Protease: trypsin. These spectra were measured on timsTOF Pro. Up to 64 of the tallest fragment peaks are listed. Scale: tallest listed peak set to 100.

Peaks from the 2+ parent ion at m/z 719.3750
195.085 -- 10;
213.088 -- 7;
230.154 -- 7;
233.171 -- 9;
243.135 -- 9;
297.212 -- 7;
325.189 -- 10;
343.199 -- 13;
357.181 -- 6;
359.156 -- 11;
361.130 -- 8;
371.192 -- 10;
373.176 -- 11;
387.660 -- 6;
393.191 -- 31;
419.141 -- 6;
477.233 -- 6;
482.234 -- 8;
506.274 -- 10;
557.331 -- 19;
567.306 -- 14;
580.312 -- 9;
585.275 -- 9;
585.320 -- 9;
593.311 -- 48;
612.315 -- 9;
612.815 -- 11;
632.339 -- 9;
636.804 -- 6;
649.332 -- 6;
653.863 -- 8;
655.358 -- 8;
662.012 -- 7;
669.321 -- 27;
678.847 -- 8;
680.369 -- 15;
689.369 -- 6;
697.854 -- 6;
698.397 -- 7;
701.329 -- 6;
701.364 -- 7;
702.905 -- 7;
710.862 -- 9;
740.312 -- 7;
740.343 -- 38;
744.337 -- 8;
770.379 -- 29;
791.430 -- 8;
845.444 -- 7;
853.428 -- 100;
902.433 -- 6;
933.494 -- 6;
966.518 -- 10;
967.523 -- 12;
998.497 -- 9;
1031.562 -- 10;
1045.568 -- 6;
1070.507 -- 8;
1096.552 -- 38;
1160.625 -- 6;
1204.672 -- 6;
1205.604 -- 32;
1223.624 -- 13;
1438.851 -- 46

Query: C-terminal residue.
R, arginine.

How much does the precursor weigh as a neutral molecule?
In daltons, 1436.735, from (m/z − 1.00728) × 2.

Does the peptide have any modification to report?
Yes, modified as follows: oxidation on M7.

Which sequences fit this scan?
LTQELIM[Oxidation]SLSMR
Match probability: 0.99

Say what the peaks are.
393.191  y(3) +SMR
506.274  y(4) +L
593.311  y(5) +S
740.343  y(6) +M[Oxidation]
853.428  y(7) +I
966.518  y(8) +L
1223.624  y(10) +QE
612.315  y(10)++
343.199  b(3) +LTQ
585.320  b(5) +EL
698.397  b(6) +I
845.444  b(7) +M[Oxidation]
1045.568  b(9) +SL
1031.562  y(9)-CH4SO
1205.604  y(10)-H2O
580.312  y(10)-CH4SO++
325.189  b(3)-H2O
567.306  b(5)-H2O
557.331  a(5)
710.862  precursor-NH3++
243.135  EL internal
359.156  TQE internal
371.192  QEL internal
612.815  y(10)++ M+1
967.523  y(8) M+1

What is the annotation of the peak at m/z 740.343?
The ion at m/z 740.343 is y(6), corresponding to the last 6 residues (MSLSMR), charge 1+.